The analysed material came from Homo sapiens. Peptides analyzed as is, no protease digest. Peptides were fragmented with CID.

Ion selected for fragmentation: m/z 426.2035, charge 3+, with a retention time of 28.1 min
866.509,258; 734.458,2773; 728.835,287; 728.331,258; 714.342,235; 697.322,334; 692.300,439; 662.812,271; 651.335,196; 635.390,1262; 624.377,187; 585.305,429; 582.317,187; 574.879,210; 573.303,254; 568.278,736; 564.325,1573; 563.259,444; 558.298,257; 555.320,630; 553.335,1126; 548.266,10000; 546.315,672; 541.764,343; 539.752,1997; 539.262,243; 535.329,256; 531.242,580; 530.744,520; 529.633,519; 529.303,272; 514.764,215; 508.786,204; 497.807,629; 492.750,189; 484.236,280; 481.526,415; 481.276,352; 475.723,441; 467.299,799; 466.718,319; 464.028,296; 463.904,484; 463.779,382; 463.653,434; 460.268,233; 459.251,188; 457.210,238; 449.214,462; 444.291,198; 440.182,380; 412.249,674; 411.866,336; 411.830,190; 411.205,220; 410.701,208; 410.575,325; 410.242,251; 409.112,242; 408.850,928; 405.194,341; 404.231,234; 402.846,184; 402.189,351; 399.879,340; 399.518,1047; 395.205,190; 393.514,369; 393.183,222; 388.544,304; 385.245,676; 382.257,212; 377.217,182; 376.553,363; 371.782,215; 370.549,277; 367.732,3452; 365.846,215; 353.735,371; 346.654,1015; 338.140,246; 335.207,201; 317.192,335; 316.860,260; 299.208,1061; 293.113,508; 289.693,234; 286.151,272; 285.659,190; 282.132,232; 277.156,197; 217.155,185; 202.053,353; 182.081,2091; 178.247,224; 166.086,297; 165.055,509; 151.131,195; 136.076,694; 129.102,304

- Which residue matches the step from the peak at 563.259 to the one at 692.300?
  The distance between the peaks is 129.041, which fits the residue mass of glutamate (E), 129.043.

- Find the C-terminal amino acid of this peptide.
  Y, that is, tyrosine.

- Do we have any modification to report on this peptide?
  Negative.

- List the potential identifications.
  {"REYNEKFQY": "99%"}

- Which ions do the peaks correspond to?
  136.076 Imm-Y
182.081 y1
282.132 b4++
286.151 b2
293.113 y2-NH3
338.140 b5-NH3++
346.654 b5++
402.189 b6-NH3++
404.231 internal KFQ
410.701 b6++
411.205 b6++ isotope
440.182 y3-NH3
449.214 b3
457.210 y3
475.723 b7-NH3++
484.236 b7++
539.262 b8-H2O++
539.752 b8-NH3++
548.266 b8++
563.259 b4
568.278 y4-NH3
585.305 y4
692.300 b5
697.322 y5-NH3
714.342 y5
Probably mixed in: KVAPAPAVV (2+), giving y2 217.155, b3 299.208, y4 385.245, b5 467.299, y6 553.335, y7 624.377, b7 635.390, b8 734.458